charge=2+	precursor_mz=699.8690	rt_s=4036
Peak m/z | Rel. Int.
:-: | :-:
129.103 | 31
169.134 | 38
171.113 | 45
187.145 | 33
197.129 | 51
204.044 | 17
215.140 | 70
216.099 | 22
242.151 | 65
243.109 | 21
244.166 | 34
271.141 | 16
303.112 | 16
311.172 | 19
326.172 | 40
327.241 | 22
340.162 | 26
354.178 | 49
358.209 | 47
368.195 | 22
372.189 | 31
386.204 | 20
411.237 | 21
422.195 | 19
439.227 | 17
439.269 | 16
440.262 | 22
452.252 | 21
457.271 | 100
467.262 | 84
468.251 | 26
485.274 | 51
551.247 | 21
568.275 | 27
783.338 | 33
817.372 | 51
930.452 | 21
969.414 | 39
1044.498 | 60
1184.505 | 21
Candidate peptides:
  IGAINIENDTPNK [99%]
Modified residues: none
Backbone bonds with an ion: 6 of 12
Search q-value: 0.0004
Protein: aconitate hydratase (NEMVEDRAFT_v1g179073, A7RKR4)
Interpreted peaks:
y1-H2O: 129.103
b2: 171.113
b3: 242.151
y3: 358.209
b5-NH3: 452.252
y7: 817.372
y8: 930.452
y9: 1044.498

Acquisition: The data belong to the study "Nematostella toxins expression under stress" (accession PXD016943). Sample from Nematostella vectensis. Conditions of this sample: material: whole polyps (3 females pooled); strain: North Carolina population; treatment: control (20 °C, normal conditions). For digestion, trypsin was used. The spectra come from Q Exactive, and fragmentation was by HCD.